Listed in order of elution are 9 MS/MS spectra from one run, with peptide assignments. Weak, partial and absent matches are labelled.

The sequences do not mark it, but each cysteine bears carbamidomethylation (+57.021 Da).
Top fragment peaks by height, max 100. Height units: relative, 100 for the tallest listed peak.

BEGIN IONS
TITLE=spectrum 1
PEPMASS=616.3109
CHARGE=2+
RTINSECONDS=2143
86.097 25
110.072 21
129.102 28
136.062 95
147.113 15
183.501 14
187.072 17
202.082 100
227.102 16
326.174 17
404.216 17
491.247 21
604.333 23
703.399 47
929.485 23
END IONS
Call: SNTPEVLSGAEK, probability 0.99
Explained intensity: 69%
Observed mass: 1230.607 Da
Peak annotations: imm L/I = 86.10; y1-18 = 129.10; y1 = 147.11; b2 = 202.08; int(PE) = 227.10; int(PEV) = 326.17; y4 = 404.22; y5 = 491.25; y6 = 604.33; y7 = 703.40; y9 = 929.49

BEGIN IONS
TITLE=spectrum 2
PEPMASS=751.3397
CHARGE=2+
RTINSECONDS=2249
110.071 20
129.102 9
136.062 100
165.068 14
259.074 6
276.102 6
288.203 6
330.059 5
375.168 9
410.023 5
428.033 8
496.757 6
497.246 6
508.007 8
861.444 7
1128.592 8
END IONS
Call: M(ox)QVS(ph)VETTQGLGR, probability 0.85
Explained intensity: 16%
Observed mass: 1500.665 Da
Peak annotations: b2-17 = 259.07; b2 = 276.10; b3 = 375.17; y8 = 861.44; y11-98 = 1128.59

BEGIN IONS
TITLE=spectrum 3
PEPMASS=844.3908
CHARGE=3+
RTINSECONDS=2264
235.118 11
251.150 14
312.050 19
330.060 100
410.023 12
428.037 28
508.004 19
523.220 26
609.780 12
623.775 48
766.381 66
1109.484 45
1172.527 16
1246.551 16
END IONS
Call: SSSFNTDRVDHIYQDPHSSNPK, probability 0.60
Observed mass: 2530.151 Da
Peak annotations: int(PH) = 235.12; int(HI) = 251.15; b5 = 523.22; b11(2+) = 623.78; y7 = 766.38; b10 = 1109.48; y10 = 1172.53; b11 = 1246.55

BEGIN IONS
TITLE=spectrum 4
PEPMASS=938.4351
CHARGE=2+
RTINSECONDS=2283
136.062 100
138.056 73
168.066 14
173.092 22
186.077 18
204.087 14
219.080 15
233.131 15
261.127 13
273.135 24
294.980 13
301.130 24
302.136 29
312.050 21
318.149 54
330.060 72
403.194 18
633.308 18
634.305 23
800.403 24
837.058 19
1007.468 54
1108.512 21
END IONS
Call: VAM(ox)LSYSTGTSGAGSDVEK, probability 0.60
Observed mass: 1874.856 Da
Peak annotations: int(SDV) = 302.14; b3 = 318.15; y6 = 634.31; y11 = 1007.47; y12 = 1108.51

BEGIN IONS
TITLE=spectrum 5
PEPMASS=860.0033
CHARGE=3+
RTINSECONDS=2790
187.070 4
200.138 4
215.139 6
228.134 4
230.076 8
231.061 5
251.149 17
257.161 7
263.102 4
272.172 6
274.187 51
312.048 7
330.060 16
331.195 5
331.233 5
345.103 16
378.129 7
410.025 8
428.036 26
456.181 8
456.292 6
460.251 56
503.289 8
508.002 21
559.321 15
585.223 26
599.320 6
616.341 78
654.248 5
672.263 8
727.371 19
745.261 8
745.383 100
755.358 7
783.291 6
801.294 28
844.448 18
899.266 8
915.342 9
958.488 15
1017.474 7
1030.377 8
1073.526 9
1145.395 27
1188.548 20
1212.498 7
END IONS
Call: S(ph)RDDESENDDFDDNVEGVGEVR, probability 0.95
Explained intensity: 76%
Observed mass: 2576.988 Da
Peak annotations: int(EG) = 187.07; int(ND) = 230.08; int(DD) = 231.06; y2-17 = 257.16; int(DF) = 263.10; y2 = 274.19; int(NDD) = 345.10; int(DDF) = 378.13; b4-98 = 456.18; y4 = 460.25; y5 = 559.32; b5-98 = 585.22; y6-17 = 599.32; y6 = 616.34; b6-98 = 672.26; y7-18 = 727.37; y7 = 745.38; b7-98 = 801.29; y8 = 844.45; b7 = 899.27; b8-98 = 915.34; y9 = 958.49; b9-98 = 1030.38; y10 = 1073.53; b10-98 = 1145.40; y11 = 1188.55

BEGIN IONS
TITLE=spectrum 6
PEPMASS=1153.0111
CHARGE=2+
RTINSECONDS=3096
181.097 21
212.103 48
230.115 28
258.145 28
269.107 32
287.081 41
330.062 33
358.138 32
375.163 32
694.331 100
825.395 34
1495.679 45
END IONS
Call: QTYCGSIGAEYMHITSTEEK, probability 0.60
Observed mass: 2304.008 Da
Peak annotations: b2-18 = 212.10; b2 = 230.12; y2-18 = 258.15; int(MH) = 269.11; b3-18 = 375.16; y6 = 694.33; y13 = 1495.68

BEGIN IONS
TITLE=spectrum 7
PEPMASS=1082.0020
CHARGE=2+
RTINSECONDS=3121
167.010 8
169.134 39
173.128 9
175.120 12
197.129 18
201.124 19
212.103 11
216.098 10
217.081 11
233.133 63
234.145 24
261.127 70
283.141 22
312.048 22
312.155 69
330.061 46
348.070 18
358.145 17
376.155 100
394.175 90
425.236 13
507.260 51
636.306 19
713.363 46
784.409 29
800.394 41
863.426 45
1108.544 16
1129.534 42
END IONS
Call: M(ox)IDLSEESLHENIEICSK, probability 0.90
Explained intensity: 67%
Observed mass: 2161.989 Da
Peak annotations: int(LS-28) = 173.13; b2-64 = 197.13; int(LS) = 201.12; int(SE) = 217.08; a2 = 233.13; y2 = 234.15; b2 = 261.13; b3-64 = 312.16; b3-18 = 358.15; b3 = 376.16; y3 = 394.18; b4-64 = 425.24; y4 = 507.26; y5 = 636.31; y7 = 863.43; y9 = 1129.53

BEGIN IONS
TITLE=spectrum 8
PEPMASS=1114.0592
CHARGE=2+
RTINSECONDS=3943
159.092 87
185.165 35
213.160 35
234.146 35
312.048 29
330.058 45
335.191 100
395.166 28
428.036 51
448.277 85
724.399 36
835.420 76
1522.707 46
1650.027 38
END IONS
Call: VLIDEHQLSWDDAWAITSK, probability 0.90
Explained intensity: 73%
Observed mass: 2226.104 Da
Peak annotations: imm W = 159.09; a2 = 185.17; b2 = 213.16; y2 = 234.15; y3 = 335.19; int(EHQ) = 395.17; y4 = 448.28; b7 = 835.42; b13 = 1522.71

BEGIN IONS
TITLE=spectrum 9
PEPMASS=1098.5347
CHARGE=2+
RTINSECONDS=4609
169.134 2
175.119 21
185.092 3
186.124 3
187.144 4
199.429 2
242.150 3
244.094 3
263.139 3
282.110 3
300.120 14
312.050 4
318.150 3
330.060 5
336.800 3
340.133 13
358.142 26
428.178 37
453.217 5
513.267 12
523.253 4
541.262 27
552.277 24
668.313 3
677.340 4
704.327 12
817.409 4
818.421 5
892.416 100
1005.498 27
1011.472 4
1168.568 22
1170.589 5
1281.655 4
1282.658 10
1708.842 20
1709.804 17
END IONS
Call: CITIPSDQLYLPGADYVDR, probability 0.90
Explained intensity: 71%
Observed mass: 2195.055 Da
Peak annotations: y1 = 175.12; int(PS) = 185.09; int(QL) = 242.15; int(DQ) = 244.09; int(YV) = 263.14; int(PSD-18) = 282.11; int(PSD) = 300.12; int(PSDQ) = 428.18; int(PSDQL) = 541.26; y4 = 552.28; int(PSDQLY) = 704.33; y8 = 892.42; y9 = 1005.50; b9-17 = 1011.47; y10 = 1168.57; y11 = 1281.66; y15 = 1708.84

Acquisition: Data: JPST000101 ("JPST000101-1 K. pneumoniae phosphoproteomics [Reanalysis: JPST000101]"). The sample originates from Klebsiella pneumoniae. Sample details: extract: phosphopeptide enrichment. Digestion was done with trypsin. Instrument | TripleTOF 5600.